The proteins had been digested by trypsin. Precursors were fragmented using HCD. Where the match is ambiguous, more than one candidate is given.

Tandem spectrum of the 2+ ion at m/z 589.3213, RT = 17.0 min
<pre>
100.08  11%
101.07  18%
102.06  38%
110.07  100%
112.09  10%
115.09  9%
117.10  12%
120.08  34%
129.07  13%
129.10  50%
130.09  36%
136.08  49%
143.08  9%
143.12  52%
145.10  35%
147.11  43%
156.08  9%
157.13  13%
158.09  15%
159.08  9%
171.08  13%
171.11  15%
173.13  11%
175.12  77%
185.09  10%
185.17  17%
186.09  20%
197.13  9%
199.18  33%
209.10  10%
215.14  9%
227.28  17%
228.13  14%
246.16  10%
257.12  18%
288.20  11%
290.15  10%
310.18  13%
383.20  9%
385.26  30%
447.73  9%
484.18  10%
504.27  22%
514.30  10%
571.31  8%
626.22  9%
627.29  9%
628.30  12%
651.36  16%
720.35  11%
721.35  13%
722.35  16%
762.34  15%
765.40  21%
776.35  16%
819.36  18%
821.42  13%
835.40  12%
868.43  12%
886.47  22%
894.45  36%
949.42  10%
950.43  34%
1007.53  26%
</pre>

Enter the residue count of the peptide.
Peptide length = 10 residues.

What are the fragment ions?
y1 +R 175.12
y2 +L 288.20
y3 +P 385.26
y4 +E 514.30
y5 +H 651.36
y6 +N 765.40
y6 2+ 383.20
y7 +E 894.45
y7 2+ 447.73
y8 +I 1007.53
y8 2+ 504.27
b2 +GI 171.11
y1-NH3 158.09
a2 143.12
imm. E 102.06
imm. H 110.07
imm. R-NH3 112.09

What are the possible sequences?
GIIENHEPLR 0.99

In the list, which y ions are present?
y1, y2, y3, y4, y5, y6, y7 and y8.

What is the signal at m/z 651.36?
The ion y5 accounts for m/z 651.36: the last 5 residues (HEPLR), charge 1+.

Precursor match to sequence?
The error is +2.5 ppm relative to the theoretical m/z of 589.3198.